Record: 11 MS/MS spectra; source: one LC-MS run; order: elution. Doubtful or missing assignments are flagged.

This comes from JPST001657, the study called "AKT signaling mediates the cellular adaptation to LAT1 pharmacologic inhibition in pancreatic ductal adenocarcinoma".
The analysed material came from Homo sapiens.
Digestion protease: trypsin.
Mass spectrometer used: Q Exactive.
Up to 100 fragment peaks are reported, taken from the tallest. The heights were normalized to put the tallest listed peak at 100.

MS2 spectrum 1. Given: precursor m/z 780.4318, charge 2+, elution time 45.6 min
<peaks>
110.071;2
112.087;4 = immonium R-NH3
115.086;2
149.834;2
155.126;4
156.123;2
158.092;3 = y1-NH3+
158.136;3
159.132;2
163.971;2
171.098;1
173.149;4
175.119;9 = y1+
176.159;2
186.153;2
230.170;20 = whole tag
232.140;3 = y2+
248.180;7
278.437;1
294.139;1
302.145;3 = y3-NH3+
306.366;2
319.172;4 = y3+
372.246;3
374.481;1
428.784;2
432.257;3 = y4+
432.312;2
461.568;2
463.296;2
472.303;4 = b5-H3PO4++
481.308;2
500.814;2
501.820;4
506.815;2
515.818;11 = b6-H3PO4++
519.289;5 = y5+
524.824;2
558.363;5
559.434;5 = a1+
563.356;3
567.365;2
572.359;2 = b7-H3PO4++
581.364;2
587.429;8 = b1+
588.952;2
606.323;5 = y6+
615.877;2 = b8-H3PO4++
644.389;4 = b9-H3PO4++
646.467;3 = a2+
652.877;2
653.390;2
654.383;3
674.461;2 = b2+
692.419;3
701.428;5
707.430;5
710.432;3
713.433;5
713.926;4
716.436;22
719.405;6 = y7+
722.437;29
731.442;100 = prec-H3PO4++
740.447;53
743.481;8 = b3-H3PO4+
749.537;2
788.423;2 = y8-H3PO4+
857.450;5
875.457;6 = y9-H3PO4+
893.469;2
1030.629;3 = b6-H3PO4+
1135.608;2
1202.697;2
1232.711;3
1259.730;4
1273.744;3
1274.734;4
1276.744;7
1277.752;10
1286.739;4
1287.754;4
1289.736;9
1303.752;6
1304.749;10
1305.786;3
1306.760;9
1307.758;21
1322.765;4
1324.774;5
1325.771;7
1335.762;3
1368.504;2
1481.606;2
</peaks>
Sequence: (+229.16)-K(+229.16)SS(+79.97)ISSISGR, 99%
Calculated mass: 1558.8486 Da | Explained intensity: 39% | Species: Homo sapiens | Residues the ladder does not order: none

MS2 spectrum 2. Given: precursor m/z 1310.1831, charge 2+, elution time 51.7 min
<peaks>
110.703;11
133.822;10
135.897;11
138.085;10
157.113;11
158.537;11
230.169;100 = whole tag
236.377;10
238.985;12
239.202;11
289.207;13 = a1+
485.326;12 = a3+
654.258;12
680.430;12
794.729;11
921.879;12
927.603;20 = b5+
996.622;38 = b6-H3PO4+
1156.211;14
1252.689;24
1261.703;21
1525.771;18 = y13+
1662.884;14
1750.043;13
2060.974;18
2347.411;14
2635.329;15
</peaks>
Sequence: (+229.16)-SPVGK(+229.16)S(+79.97)PPSTGSTYGSSQK(+229.16), 55%

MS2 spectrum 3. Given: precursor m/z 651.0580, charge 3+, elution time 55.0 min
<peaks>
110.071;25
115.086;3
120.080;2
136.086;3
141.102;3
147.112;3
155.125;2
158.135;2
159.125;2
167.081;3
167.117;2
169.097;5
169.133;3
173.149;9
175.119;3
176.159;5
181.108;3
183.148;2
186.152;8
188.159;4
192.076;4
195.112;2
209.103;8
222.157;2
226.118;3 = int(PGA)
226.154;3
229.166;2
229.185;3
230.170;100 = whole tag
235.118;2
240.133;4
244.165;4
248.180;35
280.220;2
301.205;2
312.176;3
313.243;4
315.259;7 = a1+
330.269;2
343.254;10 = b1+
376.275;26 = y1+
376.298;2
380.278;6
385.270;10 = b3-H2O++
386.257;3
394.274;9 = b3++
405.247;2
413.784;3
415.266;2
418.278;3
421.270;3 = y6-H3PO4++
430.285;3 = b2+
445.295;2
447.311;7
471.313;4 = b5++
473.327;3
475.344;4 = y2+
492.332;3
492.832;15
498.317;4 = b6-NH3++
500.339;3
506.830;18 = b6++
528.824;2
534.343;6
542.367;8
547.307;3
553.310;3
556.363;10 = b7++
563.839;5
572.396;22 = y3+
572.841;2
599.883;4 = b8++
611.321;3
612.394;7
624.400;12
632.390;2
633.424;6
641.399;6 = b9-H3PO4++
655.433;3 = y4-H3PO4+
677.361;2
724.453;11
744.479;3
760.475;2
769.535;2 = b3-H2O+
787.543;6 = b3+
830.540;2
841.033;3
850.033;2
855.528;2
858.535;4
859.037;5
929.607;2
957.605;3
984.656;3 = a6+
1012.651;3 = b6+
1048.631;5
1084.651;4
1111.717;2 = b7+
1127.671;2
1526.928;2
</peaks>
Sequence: (+229.16)-ISK(+229.16)PGAVST(+79.97)PVK(+229.16), 90% / (+229.16)-ISK(+229.16)PGAVS(+79.97)TPVK(+229.16), 10%
Calculated mass: 1950.1523 Da | Explained intensity: 43% | Species: Homo sapiens | Residues the ladder does not order: P4-G5

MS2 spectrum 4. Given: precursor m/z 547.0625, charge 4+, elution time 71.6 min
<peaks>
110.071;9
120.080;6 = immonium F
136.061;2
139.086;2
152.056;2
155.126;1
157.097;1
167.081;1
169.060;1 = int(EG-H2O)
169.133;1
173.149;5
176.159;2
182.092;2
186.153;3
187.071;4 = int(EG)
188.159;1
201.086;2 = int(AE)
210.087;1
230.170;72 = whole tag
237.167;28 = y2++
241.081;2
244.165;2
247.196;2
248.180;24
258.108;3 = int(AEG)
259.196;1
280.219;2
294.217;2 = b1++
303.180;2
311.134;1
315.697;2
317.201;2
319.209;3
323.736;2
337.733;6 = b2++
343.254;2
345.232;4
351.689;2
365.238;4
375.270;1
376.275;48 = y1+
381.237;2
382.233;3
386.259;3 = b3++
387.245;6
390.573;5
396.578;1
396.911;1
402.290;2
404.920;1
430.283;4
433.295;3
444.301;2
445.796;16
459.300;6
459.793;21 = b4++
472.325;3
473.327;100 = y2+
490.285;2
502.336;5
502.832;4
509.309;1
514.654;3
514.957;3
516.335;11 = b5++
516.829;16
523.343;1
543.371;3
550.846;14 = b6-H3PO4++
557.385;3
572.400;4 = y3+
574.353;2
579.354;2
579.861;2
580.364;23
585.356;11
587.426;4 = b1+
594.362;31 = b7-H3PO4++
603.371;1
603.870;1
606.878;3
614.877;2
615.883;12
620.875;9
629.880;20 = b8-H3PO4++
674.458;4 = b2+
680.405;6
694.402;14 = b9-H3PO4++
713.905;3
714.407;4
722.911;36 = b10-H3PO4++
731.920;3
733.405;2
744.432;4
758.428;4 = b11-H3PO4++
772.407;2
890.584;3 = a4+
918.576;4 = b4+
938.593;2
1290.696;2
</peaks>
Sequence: (+229.16)-K(+229.16)SPFLS(+79.97)SAEGAVPK(+229.16), 90% / (+229.16)-K(+229.16)SPFLSS(+79.97)AEGAVPK(+229.16), 5%
Calculated mass: 2184.2164 Da | Explained intensity: 61% | Species: Homo sapiens | Residues the ladder does not order: S6-A11

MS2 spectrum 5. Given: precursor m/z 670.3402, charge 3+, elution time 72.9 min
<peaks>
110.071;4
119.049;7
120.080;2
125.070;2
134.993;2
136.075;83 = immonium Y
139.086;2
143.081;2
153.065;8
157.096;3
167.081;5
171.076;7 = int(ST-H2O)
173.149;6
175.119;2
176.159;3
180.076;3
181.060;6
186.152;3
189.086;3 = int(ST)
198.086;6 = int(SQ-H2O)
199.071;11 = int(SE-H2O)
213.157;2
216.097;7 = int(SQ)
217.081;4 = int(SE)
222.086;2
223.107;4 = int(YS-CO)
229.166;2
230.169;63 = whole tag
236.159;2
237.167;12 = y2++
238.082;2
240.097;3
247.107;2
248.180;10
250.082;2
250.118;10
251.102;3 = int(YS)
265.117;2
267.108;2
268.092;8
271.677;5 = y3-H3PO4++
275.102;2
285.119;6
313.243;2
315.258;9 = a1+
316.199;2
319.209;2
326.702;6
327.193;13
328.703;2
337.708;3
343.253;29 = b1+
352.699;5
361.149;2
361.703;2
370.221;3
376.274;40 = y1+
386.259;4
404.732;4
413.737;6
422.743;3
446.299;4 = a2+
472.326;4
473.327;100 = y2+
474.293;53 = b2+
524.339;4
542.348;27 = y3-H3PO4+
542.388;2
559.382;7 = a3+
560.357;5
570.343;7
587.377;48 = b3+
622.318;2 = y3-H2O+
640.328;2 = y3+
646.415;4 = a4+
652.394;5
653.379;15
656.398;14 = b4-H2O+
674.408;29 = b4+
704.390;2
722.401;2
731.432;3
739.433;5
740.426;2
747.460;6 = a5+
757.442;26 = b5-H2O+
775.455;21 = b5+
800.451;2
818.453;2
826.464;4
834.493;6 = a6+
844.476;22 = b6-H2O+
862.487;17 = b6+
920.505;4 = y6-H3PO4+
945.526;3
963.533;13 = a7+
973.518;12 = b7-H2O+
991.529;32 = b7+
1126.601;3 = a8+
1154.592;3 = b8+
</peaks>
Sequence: (+229.16)-LMLSTSEYSQS(+79.97)PK(+229.16), 98%
Calculated mass: 2007.9994 Da | Explained intensity: 75% | Species: Homo sapiens | Residues the ladder does not order: S9-Q10

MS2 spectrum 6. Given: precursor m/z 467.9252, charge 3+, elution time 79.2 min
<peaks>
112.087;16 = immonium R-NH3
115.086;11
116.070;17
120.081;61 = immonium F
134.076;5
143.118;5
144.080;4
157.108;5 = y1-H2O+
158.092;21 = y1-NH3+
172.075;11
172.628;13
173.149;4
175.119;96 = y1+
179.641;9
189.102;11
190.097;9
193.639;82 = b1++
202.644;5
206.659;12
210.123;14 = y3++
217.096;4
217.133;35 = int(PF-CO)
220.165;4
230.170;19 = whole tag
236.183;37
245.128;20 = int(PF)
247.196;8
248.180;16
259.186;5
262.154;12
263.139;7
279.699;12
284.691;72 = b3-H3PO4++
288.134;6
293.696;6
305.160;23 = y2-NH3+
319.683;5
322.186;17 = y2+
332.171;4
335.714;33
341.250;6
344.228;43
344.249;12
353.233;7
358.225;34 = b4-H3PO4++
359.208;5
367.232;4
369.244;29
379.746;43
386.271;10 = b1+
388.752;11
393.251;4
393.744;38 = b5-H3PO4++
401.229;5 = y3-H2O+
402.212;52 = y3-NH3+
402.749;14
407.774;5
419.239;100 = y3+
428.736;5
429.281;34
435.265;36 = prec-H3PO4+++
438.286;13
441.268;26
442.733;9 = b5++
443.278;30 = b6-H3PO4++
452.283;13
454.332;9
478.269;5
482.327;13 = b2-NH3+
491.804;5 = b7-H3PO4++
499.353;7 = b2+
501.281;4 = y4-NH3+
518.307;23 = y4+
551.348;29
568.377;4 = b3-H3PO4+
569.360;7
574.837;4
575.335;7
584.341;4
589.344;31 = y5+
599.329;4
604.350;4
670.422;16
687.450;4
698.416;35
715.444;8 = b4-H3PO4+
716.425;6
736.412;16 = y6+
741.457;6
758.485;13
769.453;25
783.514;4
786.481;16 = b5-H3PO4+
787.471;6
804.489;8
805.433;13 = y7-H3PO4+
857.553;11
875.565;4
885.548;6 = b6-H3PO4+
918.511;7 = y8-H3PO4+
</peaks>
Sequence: (+229.16)-RLS(+79.97)FAVPFR, 99%
Calculated mass: 1400.7533 Da | Explained intensity: 56% | Species: Homo sapiens | Residues the ladder does not order: none

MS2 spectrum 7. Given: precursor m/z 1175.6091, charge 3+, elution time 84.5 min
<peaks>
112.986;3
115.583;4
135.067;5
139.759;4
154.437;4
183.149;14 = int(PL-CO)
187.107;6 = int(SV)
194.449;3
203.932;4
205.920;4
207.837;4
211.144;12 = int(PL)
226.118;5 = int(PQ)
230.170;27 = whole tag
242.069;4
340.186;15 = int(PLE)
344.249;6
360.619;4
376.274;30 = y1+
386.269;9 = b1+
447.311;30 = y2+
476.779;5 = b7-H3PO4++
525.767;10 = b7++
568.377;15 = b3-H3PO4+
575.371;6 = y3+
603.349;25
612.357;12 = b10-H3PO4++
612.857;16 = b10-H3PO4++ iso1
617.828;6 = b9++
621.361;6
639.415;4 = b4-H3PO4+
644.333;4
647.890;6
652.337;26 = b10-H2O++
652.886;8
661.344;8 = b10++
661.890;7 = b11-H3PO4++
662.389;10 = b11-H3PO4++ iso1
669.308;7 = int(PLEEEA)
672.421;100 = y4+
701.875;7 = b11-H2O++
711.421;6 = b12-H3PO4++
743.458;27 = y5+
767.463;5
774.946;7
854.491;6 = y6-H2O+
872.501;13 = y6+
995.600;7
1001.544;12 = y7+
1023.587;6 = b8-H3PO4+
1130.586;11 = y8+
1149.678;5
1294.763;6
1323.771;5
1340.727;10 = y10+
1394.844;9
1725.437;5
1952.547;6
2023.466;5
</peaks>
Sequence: (+229.16)-RLS(+79.97)AQGQAISVVGSLSSM(+15.99)SPLEEEAPQAK(+229.16), 99%
Calculated mass: 3523.7999 Da | Explained intensity: 75% | Species: Homo sapiens | Residues the ladder does not order: L2-Q7, A8-I9, V11-S19, P20-L21

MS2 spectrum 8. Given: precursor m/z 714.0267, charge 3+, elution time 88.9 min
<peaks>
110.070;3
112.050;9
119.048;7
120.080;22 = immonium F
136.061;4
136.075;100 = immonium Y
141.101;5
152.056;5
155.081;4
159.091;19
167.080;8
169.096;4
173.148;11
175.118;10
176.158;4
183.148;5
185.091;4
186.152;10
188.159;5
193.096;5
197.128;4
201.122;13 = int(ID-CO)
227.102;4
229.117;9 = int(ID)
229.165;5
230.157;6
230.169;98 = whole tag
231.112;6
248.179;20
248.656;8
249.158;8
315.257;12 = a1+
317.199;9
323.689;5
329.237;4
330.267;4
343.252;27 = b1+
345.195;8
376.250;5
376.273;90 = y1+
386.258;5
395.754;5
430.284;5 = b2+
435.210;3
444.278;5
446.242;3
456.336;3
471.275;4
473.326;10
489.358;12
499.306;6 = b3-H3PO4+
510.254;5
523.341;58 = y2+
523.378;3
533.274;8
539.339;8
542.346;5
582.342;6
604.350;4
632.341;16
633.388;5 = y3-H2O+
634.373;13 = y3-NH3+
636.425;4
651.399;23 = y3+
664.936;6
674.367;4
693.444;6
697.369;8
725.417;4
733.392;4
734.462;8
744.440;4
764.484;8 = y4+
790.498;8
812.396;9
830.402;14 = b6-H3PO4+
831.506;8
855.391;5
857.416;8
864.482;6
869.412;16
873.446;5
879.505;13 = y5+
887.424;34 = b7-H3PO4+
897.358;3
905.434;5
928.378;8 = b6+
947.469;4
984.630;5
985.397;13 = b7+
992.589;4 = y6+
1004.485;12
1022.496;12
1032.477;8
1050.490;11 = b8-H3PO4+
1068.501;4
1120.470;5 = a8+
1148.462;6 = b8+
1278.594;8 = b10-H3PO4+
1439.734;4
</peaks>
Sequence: (+229.16)-LSS(+79.97)TDDGYIDLQFK(+229.16), 65% / (+229.16)-LSST(+79.97)DDGYIDLQFK(+229.16), 30%
Species: Homo sapiens

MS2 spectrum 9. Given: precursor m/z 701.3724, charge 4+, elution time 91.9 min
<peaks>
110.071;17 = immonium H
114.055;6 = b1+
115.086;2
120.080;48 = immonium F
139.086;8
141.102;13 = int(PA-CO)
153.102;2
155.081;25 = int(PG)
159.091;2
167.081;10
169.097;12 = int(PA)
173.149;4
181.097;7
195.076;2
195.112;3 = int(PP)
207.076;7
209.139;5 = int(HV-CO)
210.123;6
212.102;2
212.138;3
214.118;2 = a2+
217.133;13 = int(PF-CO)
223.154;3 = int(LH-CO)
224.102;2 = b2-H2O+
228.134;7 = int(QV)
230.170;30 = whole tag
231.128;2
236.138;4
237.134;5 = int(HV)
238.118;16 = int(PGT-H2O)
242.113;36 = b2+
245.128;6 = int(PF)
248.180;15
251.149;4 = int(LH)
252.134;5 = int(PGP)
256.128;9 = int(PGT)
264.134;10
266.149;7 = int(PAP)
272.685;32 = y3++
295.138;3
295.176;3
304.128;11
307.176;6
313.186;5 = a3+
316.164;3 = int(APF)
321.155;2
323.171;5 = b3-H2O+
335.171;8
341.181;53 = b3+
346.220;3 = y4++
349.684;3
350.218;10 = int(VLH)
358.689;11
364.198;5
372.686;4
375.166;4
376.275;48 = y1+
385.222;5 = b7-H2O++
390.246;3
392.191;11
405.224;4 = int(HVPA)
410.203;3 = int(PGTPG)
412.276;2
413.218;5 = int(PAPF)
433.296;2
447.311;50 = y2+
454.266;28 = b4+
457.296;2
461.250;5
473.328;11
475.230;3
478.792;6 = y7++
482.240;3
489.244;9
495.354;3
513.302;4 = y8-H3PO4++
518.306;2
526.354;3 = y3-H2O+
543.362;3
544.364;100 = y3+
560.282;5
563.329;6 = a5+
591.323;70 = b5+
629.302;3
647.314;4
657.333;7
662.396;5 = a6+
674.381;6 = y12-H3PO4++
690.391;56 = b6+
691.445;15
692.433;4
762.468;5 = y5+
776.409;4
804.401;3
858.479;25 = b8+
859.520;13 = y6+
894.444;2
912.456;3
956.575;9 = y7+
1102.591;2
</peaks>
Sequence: (+42.01)-AQVLHVPAPFPGTPGPAS(+79.97)PPAFPAK(+229.16), 95%
Calculated mass: 2801.4509 Da | Explained intensity: 76% | Species: Homo sapiens | Residues the ladder does not order: P7-A8, P9-S18

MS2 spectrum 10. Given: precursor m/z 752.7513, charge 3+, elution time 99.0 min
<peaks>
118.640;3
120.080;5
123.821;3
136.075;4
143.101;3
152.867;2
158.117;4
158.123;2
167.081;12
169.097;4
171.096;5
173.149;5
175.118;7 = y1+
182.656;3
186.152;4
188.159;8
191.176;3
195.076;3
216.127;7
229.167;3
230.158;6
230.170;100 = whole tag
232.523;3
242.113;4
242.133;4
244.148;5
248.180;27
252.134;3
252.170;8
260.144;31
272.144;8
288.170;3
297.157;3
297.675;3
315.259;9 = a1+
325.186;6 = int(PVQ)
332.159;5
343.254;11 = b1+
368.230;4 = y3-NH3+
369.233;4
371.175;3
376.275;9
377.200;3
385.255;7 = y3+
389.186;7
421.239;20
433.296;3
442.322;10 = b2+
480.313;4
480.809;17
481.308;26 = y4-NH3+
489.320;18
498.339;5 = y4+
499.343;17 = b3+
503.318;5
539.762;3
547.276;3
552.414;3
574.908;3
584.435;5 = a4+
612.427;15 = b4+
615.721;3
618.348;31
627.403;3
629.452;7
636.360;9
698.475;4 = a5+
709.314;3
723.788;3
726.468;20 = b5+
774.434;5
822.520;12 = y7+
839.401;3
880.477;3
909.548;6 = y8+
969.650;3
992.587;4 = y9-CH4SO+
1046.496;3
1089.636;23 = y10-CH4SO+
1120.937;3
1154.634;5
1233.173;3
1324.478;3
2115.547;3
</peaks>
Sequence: (+229.16)-LVGLNLS(+79.97)PPM(+15.99)SPVQLPLR, 98%
Calculated mass: 2255.2316 Da | Explained intensity: 42% | Species: Homo sapiens | Residues the ladder does not order: L6-M10, P12-Q14, P16-L17

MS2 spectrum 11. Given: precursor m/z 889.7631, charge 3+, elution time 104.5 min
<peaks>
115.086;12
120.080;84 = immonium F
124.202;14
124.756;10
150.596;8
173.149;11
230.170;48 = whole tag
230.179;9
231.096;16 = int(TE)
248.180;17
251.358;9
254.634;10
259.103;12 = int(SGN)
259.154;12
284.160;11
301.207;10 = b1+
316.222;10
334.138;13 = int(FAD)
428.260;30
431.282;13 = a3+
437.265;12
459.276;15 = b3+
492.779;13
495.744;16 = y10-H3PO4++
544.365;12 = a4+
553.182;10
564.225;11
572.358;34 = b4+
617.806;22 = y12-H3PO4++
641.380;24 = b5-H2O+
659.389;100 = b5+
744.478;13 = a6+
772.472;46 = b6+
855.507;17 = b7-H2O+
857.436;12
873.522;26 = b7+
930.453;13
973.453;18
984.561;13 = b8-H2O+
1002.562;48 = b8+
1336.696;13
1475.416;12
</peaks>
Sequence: (+229.16)-AGTLSITEFADMLSGNAGGFRS(+79.97)R, 50% / (+229.16)-AGTLSITEFADMLS(+79.97)GNAGGFRSR, 40%
Species: Homo sapiens